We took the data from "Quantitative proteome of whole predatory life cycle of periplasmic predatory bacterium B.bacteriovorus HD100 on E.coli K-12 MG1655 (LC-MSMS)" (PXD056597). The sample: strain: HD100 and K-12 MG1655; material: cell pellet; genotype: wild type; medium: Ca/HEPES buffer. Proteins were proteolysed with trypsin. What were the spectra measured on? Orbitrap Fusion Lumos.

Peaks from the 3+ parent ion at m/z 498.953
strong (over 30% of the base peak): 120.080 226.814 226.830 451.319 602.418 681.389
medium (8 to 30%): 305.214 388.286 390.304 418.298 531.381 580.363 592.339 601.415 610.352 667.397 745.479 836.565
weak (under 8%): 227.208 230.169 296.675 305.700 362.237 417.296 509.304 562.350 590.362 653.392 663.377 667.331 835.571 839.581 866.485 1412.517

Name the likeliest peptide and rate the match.
- [TMTpro]-GFTAFSEK[TMTpro] (99%)

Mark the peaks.
451.319	y(1)
580.363	y(2)
667.397	y(3)
362.237	b(1)
509.304	b(2)
610.352	b(3)
681.389	b(4)
562.350	y(2)-H2O
592.339	b(3)-H2O
663.377	b(4)-H2O
653.392	a(4)
120.080	imm. F
305.214	whole tag

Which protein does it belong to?
Adenylate cyclase (cyaA, Q6MNW4), residues 405 to 412.